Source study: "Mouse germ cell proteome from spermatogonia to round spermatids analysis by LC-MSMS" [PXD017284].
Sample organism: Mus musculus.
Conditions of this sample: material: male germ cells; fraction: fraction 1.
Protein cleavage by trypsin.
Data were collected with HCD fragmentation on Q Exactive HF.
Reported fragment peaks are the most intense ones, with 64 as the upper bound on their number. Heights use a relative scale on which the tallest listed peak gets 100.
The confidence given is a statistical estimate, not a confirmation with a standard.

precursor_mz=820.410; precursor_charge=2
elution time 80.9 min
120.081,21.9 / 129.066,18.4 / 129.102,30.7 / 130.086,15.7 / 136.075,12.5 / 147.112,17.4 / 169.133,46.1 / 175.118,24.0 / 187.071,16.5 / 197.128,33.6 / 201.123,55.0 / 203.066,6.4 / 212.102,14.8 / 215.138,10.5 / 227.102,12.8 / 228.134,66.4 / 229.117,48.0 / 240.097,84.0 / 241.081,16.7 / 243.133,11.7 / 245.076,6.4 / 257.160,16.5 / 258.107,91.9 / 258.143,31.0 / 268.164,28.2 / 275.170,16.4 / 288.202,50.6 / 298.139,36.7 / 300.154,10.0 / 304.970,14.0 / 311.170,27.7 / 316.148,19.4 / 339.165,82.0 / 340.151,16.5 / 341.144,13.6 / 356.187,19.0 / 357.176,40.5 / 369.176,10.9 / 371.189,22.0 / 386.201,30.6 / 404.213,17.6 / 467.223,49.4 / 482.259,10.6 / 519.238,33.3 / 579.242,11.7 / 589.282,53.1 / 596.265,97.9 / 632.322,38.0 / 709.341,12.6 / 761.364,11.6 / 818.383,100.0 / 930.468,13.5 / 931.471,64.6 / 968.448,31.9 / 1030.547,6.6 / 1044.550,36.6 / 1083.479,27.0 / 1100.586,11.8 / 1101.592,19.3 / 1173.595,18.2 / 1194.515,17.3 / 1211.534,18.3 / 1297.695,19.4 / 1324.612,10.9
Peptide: (pyro)-QQVQELLGELDEQK (confident)
Molecular formula: C70H114N18O27
Monoisotopic mass: 1638.8101 Da
Backbone bonds with an ion: 12 of 13
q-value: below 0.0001
From protein: Epidermal growth factor receptor substrate 15 (Eps15, P42567)
Organism: Mus musculus
Measured neutral mass: 1638.805 Da
Labelled peaks: 129.102 (y1-H2O+) | 130.086 (y1-NH3+) | 147.112 (y1+) | 187.071 (internal-GE) | 201.123 (internal-LD-CO) | 212.102 (a2+) | 215.138 (internal-EL-CO) | 228.134 (internal-QV) | 229.117 (internal-LD) | 240.097 (b2+) | 243.133 (internal-EL) | 245.076 (internal-DE) | 257.160 (y2-H2O+) | 258.107 (internal-QE) | 258.143 (y2-NH3+) | 275.170 (y2+) | 300.154 (internal-LGE) | 311.170 (a3+) | 339.165 (b3+) | 357.176 (internal-VQE) | 371.189 (internal-QEL) | 386.201 (y3-H2O+) | 404.213 (y3+) | 467.223 (b4+) | 519.238 (y4+) | 579.242 (b5-NH3+) | 596.265 (b5+) | 632.322 (y5+) | 761.364 (y6+) | 818.383 (y7+) | 931.471 (y8+) | 1044.550 (y9+) | 1173.595 (y10+)